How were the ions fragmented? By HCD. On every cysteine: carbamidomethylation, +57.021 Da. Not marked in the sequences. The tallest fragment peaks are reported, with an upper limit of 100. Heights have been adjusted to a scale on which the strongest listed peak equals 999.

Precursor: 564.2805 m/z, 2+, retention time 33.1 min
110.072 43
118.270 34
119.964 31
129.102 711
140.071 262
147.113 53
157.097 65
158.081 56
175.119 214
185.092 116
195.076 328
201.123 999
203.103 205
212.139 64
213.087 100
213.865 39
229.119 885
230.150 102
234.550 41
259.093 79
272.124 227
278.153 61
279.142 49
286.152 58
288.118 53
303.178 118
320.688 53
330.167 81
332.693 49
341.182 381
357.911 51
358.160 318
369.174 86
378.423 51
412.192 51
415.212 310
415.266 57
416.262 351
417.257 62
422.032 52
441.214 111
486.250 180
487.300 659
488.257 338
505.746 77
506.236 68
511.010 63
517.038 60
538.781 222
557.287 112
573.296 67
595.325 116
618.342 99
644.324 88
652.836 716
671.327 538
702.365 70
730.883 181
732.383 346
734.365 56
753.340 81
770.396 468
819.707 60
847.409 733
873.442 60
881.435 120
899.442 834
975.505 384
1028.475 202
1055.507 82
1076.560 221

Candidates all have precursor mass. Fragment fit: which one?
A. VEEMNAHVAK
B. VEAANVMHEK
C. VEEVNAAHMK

Option C: VEEVNAAHMK.

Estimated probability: 99%
Peak annotations:
  201.123 a2
  229.119 b2
  899.442 y8
  129.102 y1-H2O
  671.327 y6
  770.396 y7
  358.160 b3
  415.212 y3
  1028.475 y9
  486.250 y4
  881.435 y8-H2O
  557.287 y5
  441.214 y8-H2O++
  330.167 a3
  505.746 y9-H2O++
  506.236 y9-NH3++
  278.153 y2
  147.113 y1
  279.142 y5++
  110.072 imm(H)